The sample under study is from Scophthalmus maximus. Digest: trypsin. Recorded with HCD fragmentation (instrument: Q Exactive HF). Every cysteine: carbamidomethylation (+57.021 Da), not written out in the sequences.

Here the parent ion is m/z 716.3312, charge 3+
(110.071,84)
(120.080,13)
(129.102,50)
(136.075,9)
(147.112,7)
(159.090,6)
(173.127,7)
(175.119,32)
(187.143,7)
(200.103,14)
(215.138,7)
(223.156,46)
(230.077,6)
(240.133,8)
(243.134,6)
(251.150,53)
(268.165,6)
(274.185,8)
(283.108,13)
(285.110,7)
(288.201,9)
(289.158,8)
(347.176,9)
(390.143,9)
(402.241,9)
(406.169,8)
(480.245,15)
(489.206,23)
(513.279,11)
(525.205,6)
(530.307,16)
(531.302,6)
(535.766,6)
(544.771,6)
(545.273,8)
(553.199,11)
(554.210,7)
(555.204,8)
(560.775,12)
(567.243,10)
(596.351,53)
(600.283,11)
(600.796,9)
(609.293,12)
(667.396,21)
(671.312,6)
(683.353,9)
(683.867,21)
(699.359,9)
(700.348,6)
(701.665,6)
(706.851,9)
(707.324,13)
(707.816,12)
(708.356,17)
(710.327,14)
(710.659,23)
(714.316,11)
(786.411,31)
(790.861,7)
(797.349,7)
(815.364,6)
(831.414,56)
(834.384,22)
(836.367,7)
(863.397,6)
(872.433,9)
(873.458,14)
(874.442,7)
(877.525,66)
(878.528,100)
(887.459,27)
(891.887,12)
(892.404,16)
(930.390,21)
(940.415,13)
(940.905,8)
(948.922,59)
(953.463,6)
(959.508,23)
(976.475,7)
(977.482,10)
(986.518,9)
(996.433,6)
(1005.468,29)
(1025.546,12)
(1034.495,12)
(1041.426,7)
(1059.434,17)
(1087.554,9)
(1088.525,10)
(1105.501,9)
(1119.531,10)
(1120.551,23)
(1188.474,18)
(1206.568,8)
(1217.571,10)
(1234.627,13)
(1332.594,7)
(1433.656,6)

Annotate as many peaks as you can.
175.119,y1 +R
274.185,y2 +V
402.241,y3 +Q
530.307,y4 +Q
831.414,y6 +DW
959.508,y7 +K
480.245,y7(2+)
1088.525,y8 +E
544.771,y8(2+)
1217.571,y9 +E
609.293,y9(2+)
1332.594,y10 +D
1433.656,y11 +T
790.861,y12(2+) +F
834.384,y13(2+) +S
891.887,y14(2+) +D
948.922,y15(2+) +N
1005.468,y16(2+) +L
251.150,b2 +HL
567.243,b5 +NDS
714.316,b6 +F
815.364,b7 +T
930.390,b8 +D
1059.434,b9 +E
1188.474,b10 +E
513.279,y4-NH3
699.359,y5-NH3
535.766,y8-H2O(2+)
600.283,y9-H2O(2+)
600.796,y9-NH3(2+)
940.415,y15-NH3(2+)
996.433,y16-H2O(2+)
347.176,b3-H2O
797.349,b7-H2O
1041.426,b9-H2O
223.156,a2
710.327,prec-H2O(3+)
710.659,prec-NH3(3+)
230.077,int. ND
110.071,imm. H
120.080,imm. F
159.090,imm. W
545.273,y8(2+)+i

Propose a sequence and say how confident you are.
HLNDSFTDEEKDWQQVR
Posterior probability: 99%

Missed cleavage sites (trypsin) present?
Yes: after K11 (1 in all).